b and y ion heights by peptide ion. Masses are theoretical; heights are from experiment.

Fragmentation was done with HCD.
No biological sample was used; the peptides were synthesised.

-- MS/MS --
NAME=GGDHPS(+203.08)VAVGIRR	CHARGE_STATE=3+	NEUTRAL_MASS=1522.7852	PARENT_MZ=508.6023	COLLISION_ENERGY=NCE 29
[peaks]
175.119 <0.22> y_1
367.136 <0.38> b_4
501.326 <0.09> y_4
579.336 <1.00> y_9 2+
647.865 <0.08> y_10 2+
705.378 <0.02> y_11 2+

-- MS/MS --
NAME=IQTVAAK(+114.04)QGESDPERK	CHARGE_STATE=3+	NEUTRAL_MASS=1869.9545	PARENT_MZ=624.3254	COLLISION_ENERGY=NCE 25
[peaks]
242.150 <0.19> b_2
303.214 <0.01> y_2
343.198 <0.04> b_3
529.309 <0.07> y_4
644.318 <0.04> y_10 2+
679.837 <0.05> y_11 2+
715.355 <0.18> y_12 2+
731.368 <0.02> y_6
764.889 <0.16> y_13 2+
815.413 <1.00> y_14 2+
879.442 <0.09> y_15 2+
917.432 <0.03> y_8
1045.491 <0.01> y_9

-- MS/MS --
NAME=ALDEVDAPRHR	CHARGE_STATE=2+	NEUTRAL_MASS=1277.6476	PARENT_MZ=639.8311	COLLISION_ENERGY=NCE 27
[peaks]
175.119 <0.30> y_1
185.128 <0.03> b_2
300.155 <0.05> b_3
312.178 <0.07> y_2
318.688 <1.00> y_5 2+
376.202 <0.04> y_6 2+
425.736 <0.10> y_7 2+
429.198 <0.08> b_4
490.257 <0.49> y_8 2+
528.266 <0.03> b_5
547.771 <0.09> y_9 2+
565.332 <0.06> y_4
604.313 <0.03> y_10 2+
636.369 <0.38> y_5
643.293 <0.20> b_6
714.330 <0.01> b_7
751.396 <0.04> y_6
850.464 <0.02> y_7
967.484 <0.05> b_9
1094.534 <0.01> y_9
1104.543 <0.19> b_10

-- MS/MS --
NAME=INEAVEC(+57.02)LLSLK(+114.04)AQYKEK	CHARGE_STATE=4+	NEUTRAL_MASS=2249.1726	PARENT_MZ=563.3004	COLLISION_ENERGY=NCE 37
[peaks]
147.113 <0.29> y_1
228.134 <0.40> b_2
276.155 <0.27> y_2
357.177 <0.32> b_3
404.250 <0.30> y_3
428.214 <0.42> b_4
504.777 <0.34> y_7 2+
527.282 <0.25> b_5
561.319 <0.35> y_8 2+
567.314 <0.41> y_4
604.835 <0.86> y_9 2+
656.325 <0.17> b_6
661.377 <0.60> y_10 2+
695.372 <0.28> y_5
717.919 <0.12> y_11 2+
766.409 <1.00> y_6
797.935 <0.15> y_12 2+
816.356 <0.09> b_7
862.456 <0.18> y_13 2+
911.990 <0.04> y_14 2+
1008.547 <0.50> y_7
1121.631 <0.18> y_8
1208.663 <0.42> y_9
1321.747 <0.17> y_10
1434.832 <0.05> y_11

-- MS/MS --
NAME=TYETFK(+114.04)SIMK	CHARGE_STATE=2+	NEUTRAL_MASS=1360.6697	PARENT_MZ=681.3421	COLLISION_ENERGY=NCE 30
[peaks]
147.113 <0.15> y_1
265.118 <0.57> b_2
278.153 <0.11> y_2
391.237 <0.06> y_3
394.161 <0.20> b_3
478.269 <0.26> y_4
495.209 <0.08> b_4
630.818 <0.07> y_9 2+
720.407 <0.25> y_5
867.476 <0.37> y_6
968.523 <0.79> y_7
1097.566 <1.00> y_8
1260.629 <0.05> y_9

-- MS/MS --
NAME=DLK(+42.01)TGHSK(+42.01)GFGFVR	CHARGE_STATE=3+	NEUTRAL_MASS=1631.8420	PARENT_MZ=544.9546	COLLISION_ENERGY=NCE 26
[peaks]
175.119 <0.02> y_1
229.118 <0.07> b_2
399.224 <0.10> b_3
470.256 <0.02> y_8 2+
476.248 <0.01> b_8 2+
478.277 <0.04> y_4
500.271 <0.01> b_4
538.785 <0.08> y_9 2+
567.296 <0.12> y_10 2+
617.820 <0.55> y_11 2+
625.346 <0.02> y_5
682.367 <0.09> y_6
702.873 <1.00> y_12 2+
852.473 <0.02> y_7
939.505 <0.05> y_8

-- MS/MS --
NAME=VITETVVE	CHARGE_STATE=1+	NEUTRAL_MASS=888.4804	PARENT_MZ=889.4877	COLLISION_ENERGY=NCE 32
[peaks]
148.060 <0.07> y_1
213.160 <0.95> b_2
247.129 <0.62> y_2
314.207 <0.62> b_3
443.250 <0.40> b_4
447.245 <0.10> y_4
544.298 <1.00> b_5
643.366 <0.31> b_6

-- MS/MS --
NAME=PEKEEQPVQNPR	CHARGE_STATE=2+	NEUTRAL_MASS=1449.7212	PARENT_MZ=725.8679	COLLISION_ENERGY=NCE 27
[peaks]
175.119 <0.01> y_1
227.103 <0.15> b_2
272.172 <0.18> y_2
355.198 <0.17> b_3
386.215 <0.14> y_3
484.240 <0.25> b_4
514.273 <0.10> y_4
612.820 <0.75> y_10 2+
677.341 <0.18> y_11 2+
710.394 <1.00> y_6
741.341 <0.57> b_6
838.453 <0.28> y_7
937.463 <0.07> b_8
967.496 <0.31> y_8
1065.521 <0.10> b_9
1096.538 <0.32> y_9
1179.564 <0.10> b_10
1224.633 <0.06> y_10

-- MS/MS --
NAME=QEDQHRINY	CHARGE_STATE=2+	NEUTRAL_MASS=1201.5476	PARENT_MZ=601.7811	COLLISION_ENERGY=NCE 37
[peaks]
182.081 <0.26> y_1
258.108 <0.13> b_2
296.124 <0.20> y_2
351.688 <0.19> y_5 2+
373.135 <0.24> b_3
397.681 <0.05> b_6 2+
454.223 <0.06> b_7 2+
511.244 <0.45> b_8 2+
537.752 <0.06> y_8 2+
565.309 <0.84> y_4
638.253 <0.05> b_5
702.368 <1.00> y_5
794.354 <0.15> b_6
830.427 <0.56> y_6
945.454 <0.95> y_7
1074.496 <0.25> y_8

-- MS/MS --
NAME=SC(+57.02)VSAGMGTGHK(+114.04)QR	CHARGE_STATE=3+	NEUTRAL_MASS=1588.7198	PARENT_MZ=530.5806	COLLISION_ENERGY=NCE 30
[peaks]
175.119 <0.03> y_1
248.070 <0.43> b_2
303.178 <0.04> y_2
341.691 <0.01> y_4 2+
347.138 <0.08> b_3
370.202 <0.03> y_5 2+
420.725 <0.01> y_6 2+
434.170 <0.02> b_4
449.236 <0.10> y_7 2+
514.756 <0.07> y_8 2+
543.267 <0.33> y_9 2+
545.315 <0.06> y_3
578.786 <0.27> y_10 2+
622.302 <1.00> y_11 2+
671.836 <0.70> y_12 2+
682.374 <0.05> y_4
739.396 <0.10> y_5
751.851 <0.01> y_13 2+
840.443 <0.04> y_6
897.465 <0.13> y_7
1028.505 <0.02> y_8
1085.527 <0.03> y_9

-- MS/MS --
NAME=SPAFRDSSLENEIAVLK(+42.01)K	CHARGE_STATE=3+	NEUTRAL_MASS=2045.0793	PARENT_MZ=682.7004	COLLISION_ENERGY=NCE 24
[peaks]
147.113 <0.08> y_1
185.092 <0.05> b_2
256.129 <0.04> b_3
317.218 <0.14> y_2
357.250 <0.05> y_6 2+
381.182 <0.01> b_7 2+
424.698 <0.02> b_8 2+
430.302 <0.23> y_3
478.792 <0.05> y_8 2+
481.241 <0.06> b_9 2+
529.371 <0.29> y_4
543.314 <0.02> y_9 2+
545.762 <0.23> b_10 2+
600.408 <1.00> y_5
602.783 <0.22> b_11 2+
667.305 <0.76> b_12 2+
674.326 <0.01> b_6
713.492 <0.50> y_6
723.847 <0.14> b_13 2+
759.365 <0.10> b_14 2+
761.358 <0.04> b_7
808.899 <0.04> b_15 2+
822.452 <0.02> y_14 2+
842.535 <0.12> y_7
848.390 <0.10> b_8
865.441 <0.01> b_16 2+
895.986 <0.05> y_15 2+
931.505 <0.09> y_16 2+
956.578 <0.18> y_8
961.474 <0.17> b_9
1085.620 <0.07> y_9
1090.516 <0.20> b_10
1204.559 <0.03> b_11
1333.602 <0.13> b_12

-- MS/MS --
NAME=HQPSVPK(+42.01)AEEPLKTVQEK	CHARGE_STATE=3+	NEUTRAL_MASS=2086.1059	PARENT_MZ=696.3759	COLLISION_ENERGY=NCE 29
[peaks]
147.113 <0.13> y_1
266.125 <0.92> b_2
276.155 <0.06> y_2
404.214 <0.04> y_3
408.722 <0.06> b_7 2+
444.240 <0.06> b_8 2+
471.785 <0.18> y_8 2+
503.282 <0.03> y_4
536.306 <0.06> y_9 2+
549.278 <0.22> b_5
604.330 <0.10> y_5
636.346 <0.03> y_11 2+
732.425 <0.06> y_6
769.925 <0.92> y_13 2+
816.436 <0.08> b_7
819.459 <0.09> y_14 2+
862.975 <0.02> y_15 2+
911.501 <1.00> y_16 2+
942.562 <0.29> y_8
1016.516 <0.03> b_9
1071.604 <0.07> y_9
1145.559 <0.06> b_10
1200.647 <0.09> y_10
1271.684 <0.09> y_11
1538.842 <0.12> y_13

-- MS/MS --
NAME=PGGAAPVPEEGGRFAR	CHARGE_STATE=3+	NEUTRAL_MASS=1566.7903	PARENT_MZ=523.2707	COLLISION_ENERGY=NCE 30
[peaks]
155.081 <0.10> b_2
175.119 <0.04> y_1
212.103 <0.13> b_3
283.140 <0.20> b_4
332.188 <0.03> y_6 2+
354.177 <0.17> b_5
396.709 <0.05> y_7 2+
509.757 <0.25> y_9 2+
550.298 <0.02> b_7
559.291 <0.05> y_10 2+
607.817 <0.99> y_11 2+
643.336 <0.35> y_12 2+
663.369 <0.02> y_6
678.855 <0.09> y_13 2+
707.365 <0.37> y_14 2+
735.876 <1.00> y_15 2+
1018.506 <0.06> y_9